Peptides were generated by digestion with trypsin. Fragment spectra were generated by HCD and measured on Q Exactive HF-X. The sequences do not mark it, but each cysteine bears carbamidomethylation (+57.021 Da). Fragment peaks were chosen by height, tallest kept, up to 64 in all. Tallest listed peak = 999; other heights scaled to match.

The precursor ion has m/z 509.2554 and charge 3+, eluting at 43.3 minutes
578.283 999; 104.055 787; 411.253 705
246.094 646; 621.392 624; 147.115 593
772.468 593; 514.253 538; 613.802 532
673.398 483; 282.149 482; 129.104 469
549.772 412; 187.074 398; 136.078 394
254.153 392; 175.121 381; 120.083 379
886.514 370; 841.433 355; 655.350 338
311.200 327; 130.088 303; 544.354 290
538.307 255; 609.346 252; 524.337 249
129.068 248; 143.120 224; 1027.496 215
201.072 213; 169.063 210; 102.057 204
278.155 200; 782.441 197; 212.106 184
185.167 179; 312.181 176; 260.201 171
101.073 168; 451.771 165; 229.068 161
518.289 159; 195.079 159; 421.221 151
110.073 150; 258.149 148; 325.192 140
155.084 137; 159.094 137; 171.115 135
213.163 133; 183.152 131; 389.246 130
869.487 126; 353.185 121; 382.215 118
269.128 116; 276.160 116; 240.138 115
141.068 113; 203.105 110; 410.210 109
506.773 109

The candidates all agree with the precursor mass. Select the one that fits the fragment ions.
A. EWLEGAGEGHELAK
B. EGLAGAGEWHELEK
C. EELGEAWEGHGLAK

B: EGLAGAGEWHELEK. For the b and y ions, the match counts are 1 for A, 13 for B and 1 for C.

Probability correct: 0.99
Peak assignments: 102.057 [a1], 110.073 [imm(H)], 129.104 [y1-H2O], 130.088 [y1-NH3], 147.115 [y1], 159.094 [imm(W)], 169.063 [b2-H2O], 187.074 [b2], 258.149 [y2-H2O], 276.160 [y2], 282.149 [b3-H2O], 353.185 [b4-H2O], 389.246 [y3], 410.210 [b5-H2O], 421.221 [y6²⁺], 514.253 [y8²⁺], 518.289 [y4], 549.772 [y9²⁺], 578.283 [y10²⁺], 613.802 [y11²⁺], 655.350 [y5], 841.433 [y6], 1027.496 [y8]
Looks chimeric with: NPGIMYNNPIVHR/3 at m/z 508.94, with 175.121 [y1], 212.106 [b2], 269.128 [b3], 312.181 [y2], 382.215 [b4], 411.253 [y3], 524.337 [y4], 621.392 [y5]